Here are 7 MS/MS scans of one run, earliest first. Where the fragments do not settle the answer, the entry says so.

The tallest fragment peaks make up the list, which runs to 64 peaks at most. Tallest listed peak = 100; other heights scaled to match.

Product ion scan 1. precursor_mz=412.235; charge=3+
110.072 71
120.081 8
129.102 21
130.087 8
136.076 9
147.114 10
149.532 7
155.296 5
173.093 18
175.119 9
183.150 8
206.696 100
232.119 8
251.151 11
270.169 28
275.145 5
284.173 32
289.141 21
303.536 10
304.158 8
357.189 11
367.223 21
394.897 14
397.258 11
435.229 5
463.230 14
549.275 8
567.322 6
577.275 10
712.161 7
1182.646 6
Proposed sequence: none found

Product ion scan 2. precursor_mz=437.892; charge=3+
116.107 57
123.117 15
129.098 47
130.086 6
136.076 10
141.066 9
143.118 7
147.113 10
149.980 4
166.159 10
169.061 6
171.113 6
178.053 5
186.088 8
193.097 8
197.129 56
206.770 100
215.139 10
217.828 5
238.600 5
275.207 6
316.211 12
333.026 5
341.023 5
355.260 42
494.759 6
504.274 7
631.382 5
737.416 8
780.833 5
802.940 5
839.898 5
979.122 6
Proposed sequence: ELANM[Oxidation]GYELKK
Confidence: probable, 90%
Mods: oxidation on M5
Elemental formula: C57H94N14O19S
Calculated mass: 1310.6540 Da
Organism: Pyrococcus furiosus
Peak labels: y1-17 = 130.086 | immonium Y = 136.076 | y1 = 147.113 | a2 = 215.139 | y2 = 275.207 | y6 = 737.416

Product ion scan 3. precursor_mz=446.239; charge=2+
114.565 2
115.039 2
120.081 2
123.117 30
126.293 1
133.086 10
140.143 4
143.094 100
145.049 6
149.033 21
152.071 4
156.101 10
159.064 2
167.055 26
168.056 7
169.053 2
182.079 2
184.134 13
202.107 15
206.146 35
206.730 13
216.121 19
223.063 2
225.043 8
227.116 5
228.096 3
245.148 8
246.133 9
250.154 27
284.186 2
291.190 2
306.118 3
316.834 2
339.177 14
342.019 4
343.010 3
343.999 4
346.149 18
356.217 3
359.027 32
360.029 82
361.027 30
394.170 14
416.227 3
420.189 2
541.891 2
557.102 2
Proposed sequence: unassigned

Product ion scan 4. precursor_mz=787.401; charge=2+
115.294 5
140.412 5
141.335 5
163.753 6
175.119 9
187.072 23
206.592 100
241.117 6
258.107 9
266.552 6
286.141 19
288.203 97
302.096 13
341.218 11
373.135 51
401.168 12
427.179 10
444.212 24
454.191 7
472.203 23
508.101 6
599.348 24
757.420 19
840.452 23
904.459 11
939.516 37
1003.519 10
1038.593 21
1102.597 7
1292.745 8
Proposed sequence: ADADVVVM[Oxidation]GTPVDLR
Confidence: confident, 99%
Mods: oxidation on M8
Elemental formula: C66H112N18O24S
Calculated mass: 1572.7818 Da
Organism: Pyrococcus furiosus
Peak labels: y1 = 175.119 | b2 = 187.072 | b3 = 258.107 | internal ADV = 286.141 | y2 = 288.203 | internal DAD = 302.096 | b4 = 373.135 | internal DADV = 401.168 | y8-17^2 = 444.212 | b5-18 = 454.191 | b5 = 472.203 | y5 = 599.348 | y7 = 757.420 | y8-64 = 840.452 | y8 = 904.459 | y9 = 1003.519 | y10-64 = 1038.593 | y10 = 1102.597

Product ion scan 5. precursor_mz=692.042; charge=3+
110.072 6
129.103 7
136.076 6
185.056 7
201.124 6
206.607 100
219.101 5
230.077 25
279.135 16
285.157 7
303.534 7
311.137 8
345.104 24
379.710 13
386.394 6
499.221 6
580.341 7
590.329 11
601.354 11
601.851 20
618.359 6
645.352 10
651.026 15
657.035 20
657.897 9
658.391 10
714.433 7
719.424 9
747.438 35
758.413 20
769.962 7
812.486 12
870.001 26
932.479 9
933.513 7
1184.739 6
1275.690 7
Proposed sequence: unidentified

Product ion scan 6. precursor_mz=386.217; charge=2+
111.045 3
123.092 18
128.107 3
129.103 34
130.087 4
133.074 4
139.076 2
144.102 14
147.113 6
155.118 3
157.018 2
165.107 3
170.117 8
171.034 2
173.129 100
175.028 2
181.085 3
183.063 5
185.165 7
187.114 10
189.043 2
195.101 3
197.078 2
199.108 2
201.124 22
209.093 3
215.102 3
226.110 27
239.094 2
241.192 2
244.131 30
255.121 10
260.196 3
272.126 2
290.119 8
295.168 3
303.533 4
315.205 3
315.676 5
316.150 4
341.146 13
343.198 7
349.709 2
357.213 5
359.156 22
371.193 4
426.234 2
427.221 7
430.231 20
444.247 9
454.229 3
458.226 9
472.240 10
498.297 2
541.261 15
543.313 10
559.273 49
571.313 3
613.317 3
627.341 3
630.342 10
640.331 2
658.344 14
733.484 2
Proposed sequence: LVADPEK
Confidence: possible, 50%
Other candidates: LVDAPEK, unlikely, 5%
The peaks leave doubt about the order of one residue pair.
Peak labels for the first candidate: y1-18 = 129.103 | y1-17 = 130.087 | y1 = 147.113 | a2 = 185.165 | y5-18 = 541.261 | y5 = 559.273 | y6-18 = 640.331 | y6 = 658.344

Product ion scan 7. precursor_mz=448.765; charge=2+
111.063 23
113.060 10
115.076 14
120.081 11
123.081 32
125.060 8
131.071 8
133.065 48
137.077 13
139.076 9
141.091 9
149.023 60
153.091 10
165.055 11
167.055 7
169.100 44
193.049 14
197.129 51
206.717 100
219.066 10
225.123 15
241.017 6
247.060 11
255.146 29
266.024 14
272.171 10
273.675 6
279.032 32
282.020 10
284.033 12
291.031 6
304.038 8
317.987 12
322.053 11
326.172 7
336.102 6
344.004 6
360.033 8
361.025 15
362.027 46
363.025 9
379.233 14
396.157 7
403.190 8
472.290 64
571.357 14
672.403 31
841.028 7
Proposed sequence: no confident match

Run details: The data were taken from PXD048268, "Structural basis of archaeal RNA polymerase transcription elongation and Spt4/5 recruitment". The biological material was derived from Pyrococcus furiosus. Structure-function study of archaeal RNA polymerase and Spt4/5 in Pyrococcus furiosus. Affinity purification-mass spectrometry compared His-tagged RNA polymerase (rpoD-tagged strain) pulldowns with a His-tag-only control strain to identify interacting proteins, four replicates each. Experimental condition: strain: HisOnly; material: His-tag affinity eluate from cell lysate; genotype: plasmid expressing 6xHis-tag only; treatment: pulldown bait: His-tag only (control); time: 12 hours growth; medium: half-strength SME with yeast extract, peptone, pyruvate; setting: 95 °C, anaerobic. Proteolytic enzyme: trypsin. Instrument = Q Exactive HF.